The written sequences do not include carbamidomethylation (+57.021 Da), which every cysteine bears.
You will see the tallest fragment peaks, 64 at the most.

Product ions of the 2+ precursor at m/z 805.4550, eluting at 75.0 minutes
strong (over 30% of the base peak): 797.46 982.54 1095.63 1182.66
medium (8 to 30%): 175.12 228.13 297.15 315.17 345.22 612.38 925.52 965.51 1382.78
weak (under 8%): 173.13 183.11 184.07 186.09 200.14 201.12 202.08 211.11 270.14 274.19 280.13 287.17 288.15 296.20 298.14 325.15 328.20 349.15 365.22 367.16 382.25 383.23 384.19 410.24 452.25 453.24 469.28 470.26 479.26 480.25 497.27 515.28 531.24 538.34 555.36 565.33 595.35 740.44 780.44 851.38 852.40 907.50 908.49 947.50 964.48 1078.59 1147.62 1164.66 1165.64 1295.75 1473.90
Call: LNSLSLGQGQGPIAVR
Estimated confidence: 99%
Close rivals: -
Mods: none
Elemental formula: C69H120N22O22
Monoisotopic mass: 1608.8948 Da
Error: +0.4 ppm
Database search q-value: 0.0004
Protein match: AAA+ ATPase domain-containing protein (g.36594, A0A1B6F584)
Neutral mass: 1608.895 Da
Fragment assignments: 173.13 internal SL-CO, 175.12 y1, 183.11 internal SL-H2O, 184.07 internal NS-H2O, 186.09 internal GQ, 200.14 a2, 201.12 internal SL, 202.08 internal NS, 211.11 b2-NH3, 228.13 b2, 270.14 internal SLS-H2O, 274.19 y2, 287.17 a3, 288.15 internal SLS, 297.15 b3-H2O, 298.14 b3-NH3, 315.17 b3, 328.20 y3-NH3, 345.22 y3, 410.24 b4-H2O, 497.27 b5-H2O, 515.28 b5, 538.34 y5-NH3, 555.36 y5, 595.35 y6-NH3, 612.38 y6, 740.44 y7, 780.44 y8-NH3, 797.46 y8, 908.49 y9-NH3, 925.52 y9, 982.54 y10, 1078.59 y11-NH3, 1095.63 y11, 1164.66 y12-H2O, 1165.64 y12-NH3, 1182.66 y12, 1295.75 y13, 1382.78 y14

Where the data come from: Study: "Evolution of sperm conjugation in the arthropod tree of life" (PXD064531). Experimental condition: organism: Lepyronia quadrangularis; material: spermatostyles (pooled from several males); extract: SDS-PAGE gel slice, in-gel tryptic digest; fraction: gel slice 1. The digest was prepared with trypsin. Data acquired on Orbitrap Fusion Lumos.